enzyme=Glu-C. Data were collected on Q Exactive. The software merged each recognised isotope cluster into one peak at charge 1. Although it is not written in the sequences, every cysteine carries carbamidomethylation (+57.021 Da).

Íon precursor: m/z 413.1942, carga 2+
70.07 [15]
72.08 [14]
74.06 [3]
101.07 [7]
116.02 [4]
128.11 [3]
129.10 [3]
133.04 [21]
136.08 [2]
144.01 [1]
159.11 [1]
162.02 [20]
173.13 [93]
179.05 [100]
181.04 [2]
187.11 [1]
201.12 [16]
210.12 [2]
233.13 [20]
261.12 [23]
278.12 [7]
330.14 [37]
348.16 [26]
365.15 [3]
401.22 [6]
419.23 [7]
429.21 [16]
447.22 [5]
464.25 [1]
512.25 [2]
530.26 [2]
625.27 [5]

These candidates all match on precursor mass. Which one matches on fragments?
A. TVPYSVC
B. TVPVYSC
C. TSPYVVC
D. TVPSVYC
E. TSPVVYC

Option A: TVPYSVC. Matched b and y ions: 5 for A, 3 for B, 2 for C, 3 for D and 1 for E.

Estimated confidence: very strong
Peak assignments:
P immonium 70.07
V immonium 72.08
a(1) 74.06
C(cam) immonium 133.04
Y immonium 136.08
int(SV-CO) 159.11
a(2) 173.13
y(1) 179.05
int(SV) 187.11
b(2) 201.12
int(PY-CO) 233.13
int(PY) 261.12
y(2) 278.12
int(PYS-H2O) 330.14
int(PYS) 348.16
y(3) 365.15
int(VPYS) 447.22
b(5)-H2O 530.26
y(5) 625.27